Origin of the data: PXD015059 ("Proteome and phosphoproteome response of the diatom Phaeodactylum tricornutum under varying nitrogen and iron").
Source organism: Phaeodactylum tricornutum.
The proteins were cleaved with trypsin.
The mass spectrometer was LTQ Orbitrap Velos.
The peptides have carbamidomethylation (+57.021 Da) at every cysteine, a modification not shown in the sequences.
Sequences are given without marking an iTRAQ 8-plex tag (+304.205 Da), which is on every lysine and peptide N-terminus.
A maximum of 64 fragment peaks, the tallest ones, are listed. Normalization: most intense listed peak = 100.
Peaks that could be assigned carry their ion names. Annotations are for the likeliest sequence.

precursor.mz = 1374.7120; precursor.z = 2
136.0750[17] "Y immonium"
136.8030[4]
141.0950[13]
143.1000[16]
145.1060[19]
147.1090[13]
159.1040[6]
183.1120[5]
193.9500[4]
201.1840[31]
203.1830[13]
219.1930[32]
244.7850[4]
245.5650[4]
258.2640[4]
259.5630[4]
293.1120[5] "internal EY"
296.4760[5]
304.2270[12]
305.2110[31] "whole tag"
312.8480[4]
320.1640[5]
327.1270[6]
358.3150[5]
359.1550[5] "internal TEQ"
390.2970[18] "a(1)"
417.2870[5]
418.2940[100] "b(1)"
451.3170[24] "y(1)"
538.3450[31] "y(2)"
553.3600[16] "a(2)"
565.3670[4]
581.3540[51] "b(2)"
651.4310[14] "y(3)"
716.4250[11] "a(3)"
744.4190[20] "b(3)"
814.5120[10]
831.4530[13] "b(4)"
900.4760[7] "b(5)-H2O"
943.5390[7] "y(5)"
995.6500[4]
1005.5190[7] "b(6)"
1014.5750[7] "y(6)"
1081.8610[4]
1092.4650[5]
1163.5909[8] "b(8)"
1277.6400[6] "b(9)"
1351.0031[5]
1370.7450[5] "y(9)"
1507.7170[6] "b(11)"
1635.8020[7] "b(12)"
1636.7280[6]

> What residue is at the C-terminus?
K (lysine).

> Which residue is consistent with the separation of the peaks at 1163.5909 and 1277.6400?
The spacing of 114.0491 matches asparagine (N), whose residue mass is 114.0429.

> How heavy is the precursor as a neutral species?
Computed: 2747.409 Da. Method: (m/z − 1.00728) × 2.

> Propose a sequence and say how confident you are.
IYYSSSTGNTEQVAEYISK (confidence 0.99)

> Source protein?
Flavodoxin-like domain-containing protein (PTTT1_LOCUS35102, A0A8J9X989), residues 41 to 59.

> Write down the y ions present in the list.
y1, y2, y3, y5, y6 and y9.

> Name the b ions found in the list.
b1, b2, b3, b4, b6, b8, b9, b11 and b12.